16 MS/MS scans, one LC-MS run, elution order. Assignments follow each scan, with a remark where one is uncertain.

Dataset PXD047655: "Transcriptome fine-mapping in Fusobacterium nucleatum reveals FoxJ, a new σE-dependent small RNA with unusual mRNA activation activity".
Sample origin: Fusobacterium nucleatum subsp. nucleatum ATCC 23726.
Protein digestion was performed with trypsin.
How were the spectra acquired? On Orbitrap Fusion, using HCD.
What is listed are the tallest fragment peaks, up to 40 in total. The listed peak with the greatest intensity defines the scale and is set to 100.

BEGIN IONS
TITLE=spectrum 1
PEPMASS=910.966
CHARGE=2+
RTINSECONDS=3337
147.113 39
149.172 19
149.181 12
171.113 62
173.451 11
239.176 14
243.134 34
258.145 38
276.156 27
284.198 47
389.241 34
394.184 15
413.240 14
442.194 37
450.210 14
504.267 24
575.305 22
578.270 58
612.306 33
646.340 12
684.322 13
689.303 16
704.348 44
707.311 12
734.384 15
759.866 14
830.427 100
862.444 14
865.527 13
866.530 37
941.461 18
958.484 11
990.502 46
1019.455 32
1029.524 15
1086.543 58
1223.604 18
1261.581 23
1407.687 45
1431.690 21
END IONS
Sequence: AVIEPSHGAQPSAADLEK picked at isotope +1
Confidence in the match: confident
Annotation:
y1: 147.113
b2: 171.113
int(IE): 243.134
y2-H2O: 258.145
y2: 276.156
b3: 284.198
y3: 389.241
int(HGAQ): 394.184
b4: 413.240
int(PSAAD): 442.194
int(PSHGA): 450.210
y4: 504.267
y5: 575.305
int(PSHGAQ): 578.270
y12^2+: 612.306
y6: 646.340
y14^2+: 704.348
b7: 734.384
y15-H2O^2+: 759.866
y8: 830.427
b9: 862.444
y9-NH3: 941.461
y9: 958.484
b10: 990.502
y10: 1029.524
y11: 1086.543
y12: 1223.604
y14: 1407.687
b15: 1431.690

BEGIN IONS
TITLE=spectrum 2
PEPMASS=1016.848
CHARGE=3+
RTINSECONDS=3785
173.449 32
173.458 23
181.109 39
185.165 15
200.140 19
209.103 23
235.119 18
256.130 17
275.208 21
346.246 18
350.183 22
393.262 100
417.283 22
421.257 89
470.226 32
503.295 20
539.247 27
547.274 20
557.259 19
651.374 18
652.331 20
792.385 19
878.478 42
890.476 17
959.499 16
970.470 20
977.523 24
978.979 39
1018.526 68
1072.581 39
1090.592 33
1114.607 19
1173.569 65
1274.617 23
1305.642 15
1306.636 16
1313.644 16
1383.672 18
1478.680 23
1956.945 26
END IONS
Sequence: VLAHPASVDSIPTSANQEDHVSMGSVAAKK picked at isotope +2
Confidence in the match: probable
Annotation:
int(AH-CO): 181.109
a2: 185.165
int(AK): 200.140
int(AH): 209.103
int(HP): 235.119
int(PAS): 256.130
y2: 275.208
y3: 346.246
a4: 393.262
y4: 417.283
b4: 421.257
int(PASVD): 470.226
int(PASVDS): 557.259
y15-NH3^2+: 792.385
y9: 878.478
b9: 890.476
b10-H2O: 959.499
y19-NH3^2+: 970.470
y19^2+: 978.979
b11-H2O: 1072.581
b11: 1090.592
y11: 1114.607
b26-H2O^2+: 1306.636
y26^2+: 1313.644
y19: 1956.945

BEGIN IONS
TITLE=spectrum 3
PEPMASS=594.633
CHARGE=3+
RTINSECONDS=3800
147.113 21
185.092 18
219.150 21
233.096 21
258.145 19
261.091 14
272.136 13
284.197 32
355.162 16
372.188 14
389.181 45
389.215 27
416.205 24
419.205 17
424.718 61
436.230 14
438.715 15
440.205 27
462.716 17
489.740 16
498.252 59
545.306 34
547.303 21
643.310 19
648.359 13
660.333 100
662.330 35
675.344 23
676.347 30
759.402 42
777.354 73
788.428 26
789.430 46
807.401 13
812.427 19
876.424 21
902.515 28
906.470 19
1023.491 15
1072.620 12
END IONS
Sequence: RDFKDDVFVN[Deamidated]GVNQK
Confidence in the match: confident
Annotation:
y1: 147.113
y2-NH3: 258.145
b2: 272.136
y3-NH3: 372.188
b6^2+: 389.181
y3: 389.215
b3: 419.205
b7^2+: 438.715
y5: 545.306
b4: 547.303
y6-NH3: 643.310
y6: 660.333
b5: 662.330
y7: 759.402
b6: 777.354
b7: 876.424
y8: 906.470
b8: 1023.491

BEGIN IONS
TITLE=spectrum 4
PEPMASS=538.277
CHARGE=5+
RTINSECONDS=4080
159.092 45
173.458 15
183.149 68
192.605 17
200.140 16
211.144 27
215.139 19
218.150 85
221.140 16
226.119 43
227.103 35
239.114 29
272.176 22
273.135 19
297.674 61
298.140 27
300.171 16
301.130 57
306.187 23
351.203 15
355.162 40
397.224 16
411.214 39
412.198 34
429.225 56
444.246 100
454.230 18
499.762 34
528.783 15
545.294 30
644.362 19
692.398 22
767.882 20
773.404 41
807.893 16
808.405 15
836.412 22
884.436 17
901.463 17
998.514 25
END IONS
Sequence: KYHPIWLNTHFNHPQEVTPEAK picked at isotope +1
Confidence in the match: likely
Lower-ranked matches: KYHPIWLNTHFN[Deamidated]HPQEVTPEAK (unlikely)
Deamidation and a 13C precursor both add about 1 Da.
Annotation, assuming the first:
Imm-W: 159.092
int(PI-CO): 183.149
y2-H2O: 200.140
int(PI): 211.144
y2: 218.150
int(PQ): 226.119
int(PE): 227.103
int(TH): 239.114
int(IW-CO): 272.176
int(YH-CO): 273.135
int(PEA): 298.140
int(IW): 300.171
int(YH): 301.130
int(PQE): 355.162
int(PIW): 397.224
b3-H2O: 411.214
b3-NH3: 412.198
b3: 429.225
y4: 444.246
int(PQEV): 454.230
y9^2+: 499.762
y5: 545.294
y6: 644.362
b12-NH3^2+: 767.882
y7: 773.404
b13-NH3^2+: 836.412
y8-NH3: 884.436
y8: 901.463
y9: 998.514

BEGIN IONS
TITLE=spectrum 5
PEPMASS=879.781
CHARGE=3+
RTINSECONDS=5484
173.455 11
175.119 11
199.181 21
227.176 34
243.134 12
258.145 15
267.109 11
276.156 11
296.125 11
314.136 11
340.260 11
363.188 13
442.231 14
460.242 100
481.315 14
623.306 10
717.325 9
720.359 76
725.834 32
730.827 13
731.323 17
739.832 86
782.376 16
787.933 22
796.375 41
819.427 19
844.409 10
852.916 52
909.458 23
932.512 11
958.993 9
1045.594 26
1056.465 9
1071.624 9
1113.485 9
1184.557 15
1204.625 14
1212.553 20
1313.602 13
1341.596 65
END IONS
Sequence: ENNNNRQWGVEHILIVPYPSEK picked at isotope +1
Confidence in the match: confident
Annotation:
int(IL-CO): 199.181
int(IL): 227.176
y2-H2O: 258.145
int(EH): 267.109
y2: 276.156
int(PSE-H2O): 296.125
int(PSE): 314.136
int(ILI): 340.260
y3: 363.188
y4-H2O: 442.231
y4: 460.242
y5: 623.306
y6: 720.359
b12-H2O^2+: 730.827
b12-NH3^2+: 731.323
b12^2+: 739.832
b13^2+: 796.375
y7: 819.427
b14-NH3^2+: 844.409
b14^2+: 852.916
b15^2+: 909.458
y8: 932.512
b16^2+: 958.993
y9: 1045.594
b8: 1056.465
b9: 1113.485
a10: 1184.557
b10: 1212.553
a11: 1313.602
b11: 1341.596

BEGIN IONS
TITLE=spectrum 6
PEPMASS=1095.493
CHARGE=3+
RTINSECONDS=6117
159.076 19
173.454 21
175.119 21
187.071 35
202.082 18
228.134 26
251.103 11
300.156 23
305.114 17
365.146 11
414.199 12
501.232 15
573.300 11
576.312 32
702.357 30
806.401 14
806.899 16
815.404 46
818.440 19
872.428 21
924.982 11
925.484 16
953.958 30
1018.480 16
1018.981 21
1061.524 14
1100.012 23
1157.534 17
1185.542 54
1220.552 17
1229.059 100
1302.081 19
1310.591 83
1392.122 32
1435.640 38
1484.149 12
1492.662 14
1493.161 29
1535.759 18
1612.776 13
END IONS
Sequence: DALNSYYSGNYEYNPEWRNELESISNR picked at isotope +1
Confidence in the match: confident
Annotation:
a2: 159.076
y1: 175.119
b2: 187.071
int(NS): 202.082
int(LN): 228.134
int(SY): 251.103
b3: 300.156
int(NSY): 365.146
b4: 414.199
b5: 501.232
y5: 576.312
y11^2+: 702.357
y13-H2O^2+: 806.401
y13-NH3^2+: 806.899
y13^2+: 815.404
y7: 818.440
y14^2+: 872.428
y15^2+: 953.958
y16^2+: 1018.480
y16^2+ iso1: 1018.981
y9: 1061.524
y17^2+: 1100.012
y19^2+: 1185.542
y20-NH3^2+: 1220.552
y20^2+: 1229.059
y21-NH3^2+: 1302.081
y21^2+: 1310.591
y22^2+: 1392.122
y23^2+: 1435.640
y24-NH3^2+: 1484.149
y24^2+: 1492.662
y24^2+ iso1: 1493.161
y13-NH3: 1612.776

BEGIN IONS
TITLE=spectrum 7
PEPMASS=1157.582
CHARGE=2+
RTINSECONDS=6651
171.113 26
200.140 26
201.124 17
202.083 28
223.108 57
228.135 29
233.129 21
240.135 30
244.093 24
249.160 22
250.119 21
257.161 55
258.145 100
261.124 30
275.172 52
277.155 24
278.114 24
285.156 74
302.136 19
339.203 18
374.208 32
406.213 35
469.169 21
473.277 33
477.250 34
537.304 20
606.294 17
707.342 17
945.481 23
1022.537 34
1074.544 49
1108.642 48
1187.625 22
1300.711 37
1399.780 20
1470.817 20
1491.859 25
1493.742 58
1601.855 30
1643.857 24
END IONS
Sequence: GINYTGFGADRIIDITEAMQK picked at isotope +1
Confidence in the match: probable
Annotation:
b2: 171.113
int(IN-CO): 200.140
int(IN): 228.135
int(GAD): 244.093
int(NY-CO): 250.119
a3: 257.161
y2-NH3: 258.145
y2: 275.172
int(NY): 278.114
b3: 285.156
int(TEA): 302.136
y3: 406.213
y4: 477.250
b6: 606.294
y6: 707.342
b18-H2O^2+: 945.481
b14: 1493.742

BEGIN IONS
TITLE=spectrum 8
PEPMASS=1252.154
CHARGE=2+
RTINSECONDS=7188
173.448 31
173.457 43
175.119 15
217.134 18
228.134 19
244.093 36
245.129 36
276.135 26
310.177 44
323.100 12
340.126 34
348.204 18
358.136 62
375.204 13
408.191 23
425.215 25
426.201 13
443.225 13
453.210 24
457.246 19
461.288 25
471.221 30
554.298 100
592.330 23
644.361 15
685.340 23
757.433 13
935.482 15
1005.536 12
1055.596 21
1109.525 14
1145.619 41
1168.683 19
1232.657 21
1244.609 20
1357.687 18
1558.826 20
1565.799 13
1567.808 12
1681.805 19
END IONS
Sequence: ENNIFVQVHYIPLHLMPFYK picked at isotope +1
Confidence in the match: confident
Annotation:
int(PF-CO): 217.134
int(NI): 228.134
b2: 244.093
int(PF): 245.129
y2: 310.177
b3-H2O: 340.126
int(PLH): 348.204
b3: 358.136
int(NIF): 375.204
int(PFY): 408.191
a4: 443.225
b4-H2O: 453.210
y3: 457.246
int(IPLH): 461.288
b4: 471.221
y4: 554.298
int(PLHLM): 592.330
y5: 685.340
y7: 935.482
y9: 1145.619
b10: 1244.609
b11: 1357.687
y12: 1558.826

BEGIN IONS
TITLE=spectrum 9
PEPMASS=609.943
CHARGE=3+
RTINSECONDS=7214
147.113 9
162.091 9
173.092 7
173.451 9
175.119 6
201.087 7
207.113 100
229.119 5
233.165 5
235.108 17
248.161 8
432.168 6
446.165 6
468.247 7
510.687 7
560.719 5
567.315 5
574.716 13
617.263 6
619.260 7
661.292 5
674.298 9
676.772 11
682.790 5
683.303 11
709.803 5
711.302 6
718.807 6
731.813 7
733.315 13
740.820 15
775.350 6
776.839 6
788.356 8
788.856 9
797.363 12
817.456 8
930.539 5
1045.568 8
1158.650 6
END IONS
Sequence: SFIDNFEEQLVGYTK with a calcium ion in place of two protons (+37.947 Da); the site is not settled
Confidence in the match: probable
Annotation:
y1: 147.113
a2: 207.113
int(ID): 229.119
b2: 235.108
y2: 248.161
y4: 468.247
y5: 567.315
y11-H2O^2+: 674.298
y11^2+: 683.303
y12-H2O^2+: 731.813
y12^2+: 740.820
y13-H2O^2+: 788.356
y13-H2O^2+ iso1: 788.856
y13^2+: 797.363

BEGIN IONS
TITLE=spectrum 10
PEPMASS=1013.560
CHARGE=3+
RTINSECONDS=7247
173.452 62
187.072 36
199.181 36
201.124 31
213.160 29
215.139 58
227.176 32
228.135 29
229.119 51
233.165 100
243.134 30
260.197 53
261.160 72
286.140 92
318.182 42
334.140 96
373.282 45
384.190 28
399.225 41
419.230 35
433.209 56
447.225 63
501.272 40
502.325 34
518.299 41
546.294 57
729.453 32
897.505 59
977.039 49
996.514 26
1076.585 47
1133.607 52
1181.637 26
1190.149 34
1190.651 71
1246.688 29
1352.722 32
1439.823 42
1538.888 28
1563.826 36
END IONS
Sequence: IFGEVLLNAQGEDIVAGIRTPDNIELLK picked at isotope +1
Confidence in the match: confident
Annotation:
int(GE): 187.072
int(LL-CO): 199.181
int(EV-CO): 201.124
int(VL): 213.160
int(IE-CO): 215.139
int(LL): 227.176
int(LN): 228.135
int(EV): 229.119
a2: 233.165
int(IE): 243.134
y2: 260.197
b2: 261.160
int(GEV): 286.140
b3: 318.182
int(FGE): 334.140
y3: 373.282
int(GEVL): 399.225
a4: 419.230
int(FGEV): 433.209
b4: 447.225
y4: 502.325
a5: 518.299
b5: 546.294
y6: 729.453
y18^2+: 977.039
y20^2+: 1076.585
y21^2+: 1133.607
y22^2+: 1190.149
y22^2+ iso1: 1190.651
y23^2+: 1246.688
y13: 1439.823
y14: 1538.888

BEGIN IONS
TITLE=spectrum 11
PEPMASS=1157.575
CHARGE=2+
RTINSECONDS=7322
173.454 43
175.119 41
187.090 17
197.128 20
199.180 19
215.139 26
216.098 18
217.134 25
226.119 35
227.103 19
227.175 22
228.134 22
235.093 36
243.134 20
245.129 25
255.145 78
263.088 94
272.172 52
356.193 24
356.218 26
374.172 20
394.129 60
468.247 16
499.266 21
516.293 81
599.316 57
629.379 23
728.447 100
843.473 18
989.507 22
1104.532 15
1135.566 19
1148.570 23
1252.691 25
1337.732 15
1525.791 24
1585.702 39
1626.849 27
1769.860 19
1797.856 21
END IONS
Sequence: MMMYLTGMQNIRDVIPFPR picked at isotope +1
Confidence in the match: probable
Annotation:
y1: 175.119
int(LT-H2O): 197.128
int(LT): 215.139
int(PF-CO): 217.134
int(NI): 228.134
a2: 235.093
int(PF): 245.129
y2-NH3: 255.145
b2: 263.088
y2: 272.172
int(QNI): 356.193
b3: 394.129
y4-NH3: 499.266
y4: 516.293
y5: 629.379
y6: 728.447
y7: 843.473
p-NH3^2+: 1148.570
y11-NH3: 1337.732
y13-NH3: 1525.791
b13: 1585.702
y14-NH3: 1626.849
a15: 1769.860
b15: 1797.856

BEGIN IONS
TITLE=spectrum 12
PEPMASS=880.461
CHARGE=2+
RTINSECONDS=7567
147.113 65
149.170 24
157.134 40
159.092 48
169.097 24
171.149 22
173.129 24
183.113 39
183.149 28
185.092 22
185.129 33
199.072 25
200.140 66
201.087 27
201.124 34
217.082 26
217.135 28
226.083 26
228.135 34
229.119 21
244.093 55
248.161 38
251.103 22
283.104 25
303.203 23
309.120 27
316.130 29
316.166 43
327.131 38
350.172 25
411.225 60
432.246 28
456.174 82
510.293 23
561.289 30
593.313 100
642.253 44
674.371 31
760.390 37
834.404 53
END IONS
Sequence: no confident match

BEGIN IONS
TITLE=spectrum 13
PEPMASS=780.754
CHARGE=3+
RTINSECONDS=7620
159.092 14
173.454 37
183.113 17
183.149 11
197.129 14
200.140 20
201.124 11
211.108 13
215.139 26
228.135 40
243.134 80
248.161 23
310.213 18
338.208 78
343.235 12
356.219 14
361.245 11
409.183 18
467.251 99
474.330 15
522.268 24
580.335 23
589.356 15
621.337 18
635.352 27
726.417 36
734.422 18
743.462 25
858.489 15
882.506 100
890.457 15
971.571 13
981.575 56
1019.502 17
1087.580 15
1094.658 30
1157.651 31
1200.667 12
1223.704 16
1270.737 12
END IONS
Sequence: INLENNELEIWIDMRIPVK picked at isotope +1
Confidence in the match: probable
Annotation:
Imm-W: 159.092
a2: 200.140
b2-NH3: 211.108
b2: 228.135
y3: 343.235
y6: 743.462
y7: 858.489
y8: 971.571
y9: 1157.651
y10: 1270.737

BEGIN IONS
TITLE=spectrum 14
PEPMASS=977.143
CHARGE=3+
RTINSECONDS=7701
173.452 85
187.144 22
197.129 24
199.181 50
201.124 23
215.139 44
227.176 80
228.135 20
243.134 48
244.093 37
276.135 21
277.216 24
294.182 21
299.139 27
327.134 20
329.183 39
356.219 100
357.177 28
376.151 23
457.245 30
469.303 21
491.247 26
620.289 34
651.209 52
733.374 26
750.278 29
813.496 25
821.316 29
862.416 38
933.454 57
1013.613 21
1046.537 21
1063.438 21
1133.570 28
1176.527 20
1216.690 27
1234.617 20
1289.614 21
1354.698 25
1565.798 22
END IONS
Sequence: ILEIPYDC[Carbamidomethyl]DVALEYTSLAELEENTK picked at isotope +1
Confidence in the match: confident
Annotation:
a2: 199.181
b2: 227.176
b3: 356.219
int(PYD): 376.151
b4: 469.303
y4: 491.247
y5: 620.289
int(PYDC[Carbamidomethyl]D): 651.209
y6: 733.374
int(PYDC[Carbamidomethyl]DV): 750.278
y7: 862.416
y8: 933.454
y9: 1046.537
y10: 1133.570
y11: 1234.617
b11: 1289.614

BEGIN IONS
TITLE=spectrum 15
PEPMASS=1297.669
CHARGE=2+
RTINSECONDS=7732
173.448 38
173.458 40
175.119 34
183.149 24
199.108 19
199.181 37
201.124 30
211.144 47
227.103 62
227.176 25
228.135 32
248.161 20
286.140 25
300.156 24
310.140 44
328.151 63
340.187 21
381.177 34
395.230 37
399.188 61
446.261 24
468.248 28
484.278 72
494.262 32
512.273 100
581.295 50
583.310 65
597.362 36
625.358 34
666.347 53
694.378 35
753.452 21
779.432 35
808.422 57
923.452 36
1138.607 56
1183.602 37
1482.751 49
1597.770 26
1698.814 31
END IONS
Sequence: IPETALATVTN[Deamidated]GEIFLDNLGEFTK
Confidence in the match: probable
Annotation:
a2: 183.149
int(PE-CO): 199.108
int(TV): 201.124
b2: 211.144
int(PE): 227.103
int(NL): 228.135
y2: 248.161
int(GEI): 300.156
int(PET-H2O): 310.140
int(PET): 328.151
b3: 340.187
y3: 395.230
int(PETA): 399.188
a5: 484.278
b5-H2O: 494.262
b5: 512.273
y5: 581.295
int(PETALA): 583.310
a6: 597.362
b6: 625.358
y6: 694.378
b8-H2O: 779.432
y7: 808.422
y8: 923.452
y10: 1183.602
y13: 1482.751
y14: 1597.770
y15: 1698.814

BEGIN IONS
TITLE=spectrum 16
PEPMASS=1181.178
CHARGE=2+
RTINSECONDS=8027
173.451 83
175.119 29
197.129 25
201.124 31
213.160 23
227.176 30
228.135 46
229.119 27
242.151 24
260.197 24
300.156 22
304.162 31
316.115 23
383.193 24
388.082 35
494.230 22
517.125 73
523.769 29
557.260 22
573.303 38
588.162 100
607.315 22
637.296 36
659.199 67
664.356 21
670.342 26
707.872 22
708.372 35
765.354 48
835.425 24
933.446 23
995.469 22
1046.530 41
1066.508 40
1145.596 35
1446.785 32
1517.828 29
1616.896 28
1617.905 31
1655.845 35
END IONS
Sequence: RTDYTQPAIVSLSLVLTELLK picked at isotope +1
Confidence in the match: probable
Annotation:
y2: 260.197
b10^2+: 573.303
b5: 637.296
b12-H2O^2+: 664.356
b13-H2O^2+: 707.872
b13-H2O^2+ iso1: 708.372
b6: 765.354
b8: 933.446
b9: 1046.530
b10: 1145.596